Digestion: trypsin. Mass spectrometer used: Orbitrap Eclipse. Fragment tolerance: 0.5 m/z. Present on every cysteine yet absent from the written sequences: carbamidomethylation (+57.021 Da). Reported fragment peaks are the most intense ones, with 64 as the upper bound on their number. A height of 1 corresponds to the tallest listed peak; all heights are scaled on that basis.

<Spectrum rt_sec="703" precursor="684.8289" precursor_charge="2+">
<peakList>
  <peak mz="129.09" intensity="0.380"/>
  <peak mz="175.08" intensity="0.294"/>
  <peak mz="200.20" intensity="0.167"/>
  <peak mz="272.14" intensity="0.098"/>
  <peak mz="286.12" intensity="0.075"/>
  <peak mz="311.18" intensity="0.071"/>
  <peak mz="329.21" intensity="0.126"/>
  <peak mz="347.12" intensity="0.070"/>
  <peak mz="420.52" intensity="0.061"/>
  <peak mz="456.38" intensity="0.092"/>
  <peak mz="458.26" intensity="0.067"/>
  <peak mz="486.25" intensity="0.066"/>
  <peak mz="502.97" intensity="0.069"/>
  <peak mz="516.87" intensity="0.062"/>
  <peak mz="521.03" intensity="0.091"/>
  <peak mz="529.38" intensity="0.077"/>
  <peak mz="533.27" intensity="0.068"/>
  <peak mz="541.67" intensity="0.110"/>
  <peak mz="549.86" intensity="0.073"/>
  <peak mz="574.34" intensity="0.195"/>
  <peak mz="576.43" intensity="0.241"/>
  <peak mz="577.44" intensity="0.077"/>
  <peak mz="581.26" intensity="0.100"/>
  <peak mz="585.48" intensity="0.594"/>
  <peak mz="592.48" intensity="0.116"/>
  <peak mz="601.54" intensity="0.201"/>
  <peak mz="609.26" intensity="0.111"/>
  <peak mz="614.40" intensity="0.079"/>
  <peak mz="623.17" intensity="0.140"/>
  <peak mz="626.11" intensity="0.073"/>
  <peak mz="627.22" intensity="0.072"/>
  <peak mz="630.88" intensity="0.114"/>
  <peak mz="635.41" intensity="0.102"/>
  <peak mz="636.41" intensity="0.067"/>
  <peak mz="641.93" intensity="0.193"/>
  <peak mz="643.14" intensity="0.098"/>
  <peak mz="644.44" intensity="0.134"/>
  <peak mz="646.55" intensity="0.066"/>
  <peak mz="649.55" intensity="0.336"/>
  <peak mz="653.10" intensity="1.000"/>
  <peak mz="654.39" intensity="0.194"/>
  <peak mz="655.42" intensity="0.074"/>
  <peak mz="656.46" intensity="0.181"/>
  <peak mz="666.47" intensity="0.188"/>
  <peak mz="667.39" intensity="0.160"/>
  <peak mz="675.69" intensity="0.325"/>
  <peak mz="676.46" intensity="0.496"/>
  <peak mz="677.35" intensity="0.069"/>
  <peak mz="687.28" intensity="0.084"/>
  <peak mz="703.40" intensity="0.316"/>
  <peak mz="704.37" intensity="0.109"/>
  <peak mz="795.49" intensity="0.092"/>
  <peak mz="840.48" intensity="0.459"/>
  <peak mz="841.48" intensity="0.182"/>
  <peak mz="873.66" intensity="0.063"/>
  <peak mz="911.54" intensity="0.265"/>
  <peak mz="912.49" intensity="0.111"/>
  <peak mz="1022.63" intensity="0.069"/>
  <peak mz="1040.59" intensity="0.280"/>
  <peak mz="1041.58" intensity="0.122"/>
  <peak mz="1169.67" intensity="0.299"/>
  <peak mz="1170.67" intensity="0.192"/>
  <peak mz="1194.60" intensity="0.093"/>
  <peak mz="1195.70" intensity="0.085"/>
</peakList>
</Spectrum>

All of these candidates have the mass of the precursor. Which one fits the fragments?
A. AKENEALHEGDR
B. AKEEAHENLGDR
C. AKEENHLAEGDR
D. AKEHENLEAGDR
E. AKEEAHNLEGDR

B, sequence AKEEAHENLGDR. Matching b and y ions: 12 for A, 21 for B, 14 for C, 11 for D and 19 for E.

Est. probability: 0.99
Fragment annotation:
| m/z | ion |
|---|---|
| 175.08 | y1 |
| 200.20 | b2 |
| 272.14 | y2-H2O |
| 311.18 | b3-H2O |
| 329.21 | b3 or y3-H2O |
| 347.12 | y3 |
| 456.38 | y8++ |
| 458.26 | b4 |
| 521.03 | y9++ |
| 529.38 | b5 |
| 574.34 | y5 |
| 585.48 | y10++ |
| 649.55 | y11++ |
| 666.47 | b6 |
| 675.69 | prec-H2O++ |
| 703.40 | y6 |
| 704.37 | y6 isotope |
| 795.49 | b7 |
| 840.48 | y7 |
| 841.48 | y7 isotope |
| 911.54 | y8 |
| 912.49 | y8 isotope |
| 1040.59 | y9 |
| 1041.58 | y9 isotope |
| 1169.67 | y10 |
| 1170.67 | y10 isotope |
| 1194.60 | b11 |
| 1195.70 | b11 isotope |